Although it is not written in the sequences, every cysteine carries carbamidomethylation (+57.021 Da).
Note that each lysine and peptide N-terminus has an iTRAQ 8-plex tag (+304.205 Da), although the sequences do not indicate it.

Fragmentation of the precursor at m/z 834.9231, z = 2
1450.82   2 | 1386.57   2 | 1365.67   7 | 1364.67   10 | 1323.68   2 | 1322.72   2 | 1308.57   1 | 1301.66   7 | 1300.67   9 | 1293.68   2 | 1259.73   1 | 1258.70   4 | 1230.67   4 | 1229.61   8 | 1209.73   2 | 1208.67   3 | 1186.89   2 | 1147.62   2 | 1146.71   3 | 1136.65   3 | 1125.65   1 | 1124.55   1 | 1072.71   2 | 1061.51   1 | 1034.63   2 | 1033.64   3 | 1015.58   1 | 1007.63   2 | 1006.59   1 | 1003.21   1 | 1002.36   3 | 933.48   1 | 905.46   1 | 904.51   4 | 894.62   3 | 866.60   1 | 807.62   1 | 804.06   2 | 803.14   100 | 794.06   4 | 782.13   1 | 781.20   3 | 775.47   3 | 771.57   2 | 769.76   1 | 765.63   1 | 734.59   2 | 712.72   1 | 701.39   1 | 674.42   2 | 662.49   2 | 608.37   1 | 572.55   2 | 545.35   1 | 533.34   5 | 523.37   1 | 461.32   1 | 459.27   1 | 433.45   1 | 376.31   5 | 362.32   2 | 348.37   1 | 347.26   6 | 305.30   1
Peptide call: AM(+15.99)LEELEADTAR (90%)
Modified residues: oxidation on M2; Chemical formula: C62[13C]7H117N18[15N]O26S; Calculated monoisotopic mass: 1667.8343 Da; Precursor mass error: -1.6 ppm; Neutral mass: 1667.832 Da; Residues the ladder does not order: A8-D9, T10-R12
Peaks accounted for: 347.26: y3, 533.34: y5, 376.31: b1, 904.51: y8, 1033.64: y9, 1146.71: y10, 894.62: b5, 1136.65: b7, 775.47: y7, 1034.63: y9 isotope, 1322.72: b9, 1293.68: y11, 1147.62: y10 isotope, 1323.68: b9 isotope, 1007.63: b6, 905.46: y8 isotope

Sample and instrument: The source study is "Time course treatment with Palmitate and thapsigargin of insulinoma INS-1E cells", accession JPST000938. The origin of the sample is Rattus rattus. The sample: material: INS-1E insulinoma cells; strain: INS-1E. The digestion used trypsin. The fragmentation method was CID, and the measurements were made on LTQ Orbitrap Velos. Fragment masses are of low resolution, good to about 0.5 m/z.